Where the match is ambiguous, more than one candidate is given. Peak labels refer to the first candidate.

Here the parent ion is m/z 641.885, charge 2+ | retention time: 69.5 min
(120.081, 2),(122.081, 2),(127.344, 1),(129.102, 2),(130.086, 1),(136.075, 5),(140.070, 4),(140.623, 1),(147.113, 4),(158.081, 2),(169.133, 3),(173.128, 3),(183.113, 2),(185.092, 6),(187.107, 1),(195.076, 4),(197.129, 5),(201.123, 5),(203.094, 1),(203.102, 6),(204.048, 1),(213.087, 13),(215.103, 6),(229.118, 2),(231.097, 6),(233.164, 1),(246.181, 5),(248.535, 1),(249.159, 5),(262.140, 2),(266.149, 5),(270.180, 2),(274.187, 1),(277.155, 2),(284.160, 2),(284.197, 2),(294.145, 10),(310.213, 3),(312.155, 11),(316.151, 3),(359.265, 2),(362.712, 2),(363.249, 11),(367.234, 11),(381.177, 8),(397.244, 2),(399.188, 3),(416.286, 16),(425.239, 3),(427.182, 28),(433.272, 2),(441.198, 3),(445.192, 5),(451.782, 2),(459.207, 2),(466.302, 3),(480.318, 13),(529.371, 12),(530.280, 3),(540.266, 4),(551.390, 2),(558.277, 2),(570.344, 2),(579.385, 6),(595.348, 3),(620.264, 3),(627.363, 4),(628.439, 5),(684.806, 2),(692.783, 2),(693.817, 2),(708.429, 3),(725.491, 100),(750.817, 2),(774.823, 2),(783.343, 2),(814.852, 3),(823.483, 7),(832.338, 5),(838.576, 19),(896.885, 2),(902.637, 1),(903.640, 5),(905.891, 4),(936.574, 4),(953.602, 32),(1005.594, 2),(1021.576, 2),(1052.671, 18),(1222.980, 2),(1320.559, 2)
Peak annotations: 147.113 y(1) +K, 246.181 y(2) +V, 359.265 y(3) +I, 416.286 y(4) +G, 529.371 y(5) +I, 628.439 y(6) +V, 725.491 y(7) +P, 363.249 y(7)++, 838.576 y(8) +L, 953.602 y(9) +D, 1052.671 y(10) +V, 231.097 b(2) +ET, 445.192 b(4) +VD, 558.277 b(5) +L, 129.102 y(1)-H2O, 130.086 y(1)-NH3, 936.574 y(9)-NH3, 213.087 b(2)-H2O, 312.155 b(3)-H2O, 427.182 b(4)-H2O, 540.266 b(5)-H2O, 203.102 a(2), 530.280 a(5), 169.133 internal PV-CO, 173.128 internal TV-CO, 183.113 internal TV-H2O, 187.107 internal VD-CO, 197.129 internal PV, 201.123 internal TV, 215.103 internal VD, 229.118 internal DL, 270.180 internal VIG, 284.197 internal IGI, 310.213 internal LPV, 316.151 internal TVD, 367.234 internal PVIG, 425.239 internal VDLP, 480.318 internal PVIGI, 579.385 internal PVIGIV
Candidates, best first:
- ETVDLPVIGIVK (0.99)
Modifications: none
Bond coverage: 10 of 11
Protein's organism: Staphylococcus aureus
Neutral mass: 1281.755 Da
Residues whose order the peaks leave open: E1-T2

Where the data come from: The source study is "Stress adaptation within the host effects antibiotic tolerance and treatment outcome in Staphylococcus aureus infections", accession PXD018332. The sample was prepared from Staphylococcus aureus. The sample: extract: insoluble protein fraction, trypsin digest. For digestion, trypsin was used. Spectra from Q Exactive.